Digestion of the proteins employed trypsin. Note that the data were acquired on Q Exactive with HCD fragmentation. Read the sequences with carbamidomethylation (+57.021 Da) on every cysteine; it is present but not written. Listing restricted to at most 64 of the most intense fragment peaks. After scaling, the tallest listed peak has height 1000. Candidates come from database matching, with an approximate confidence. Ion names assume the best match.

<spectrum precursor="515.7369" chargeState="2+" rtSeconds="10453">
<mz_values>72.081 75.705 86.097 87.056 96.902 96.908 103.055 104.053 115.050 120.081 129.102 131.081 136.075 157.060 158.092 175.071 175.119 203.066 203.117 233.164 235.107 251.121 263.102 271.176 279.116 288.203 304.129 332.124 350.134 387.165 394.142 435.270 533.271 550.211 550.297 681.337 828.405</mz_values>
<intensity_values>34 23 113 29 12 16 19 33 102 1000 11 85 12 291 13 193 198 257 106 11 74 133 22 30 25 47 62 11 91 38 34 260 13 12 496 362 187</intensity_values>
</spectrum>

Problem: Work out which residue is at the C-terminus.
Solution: Arginine (R).

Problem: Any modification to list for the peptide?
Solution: Modifications to report: none.

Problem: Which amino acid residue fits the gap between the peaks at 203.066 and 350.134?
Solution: Gap 147.068: phenylalanine (F), residue mass 147.068.

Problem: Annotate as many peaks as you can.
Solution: 175.119 -> y1 +R | 288.203 -> y2 +L | 435.270 -> y3 +F | 550.297 -> y4 +D | 681.337 -> y5 +M | 828.405 -> y6 +F | 203.066 -> b2 +SD | 350.134 -> b3 +F | 158.092 -> y1-NH3 | 271.176 -> y2-NH3 | 533.271 -> y4-NH3 | 332.124 -> b3-H2O | 175.071 -> a2 | 235.107 -> int(DF-CO) | 251.121 -> int(FM-CO) | 263.102 -> int(DF) | 279.116 -> int(FM) | 394.142 -> int(DFM) | 86.097 -> immonium L/I | 104.053 -> immonium M | 120.081 -> immonium F

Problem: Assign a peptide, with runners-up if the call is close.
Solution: SDFMDFLR
Est. probability: 0.99
Alternative assignments: nothing close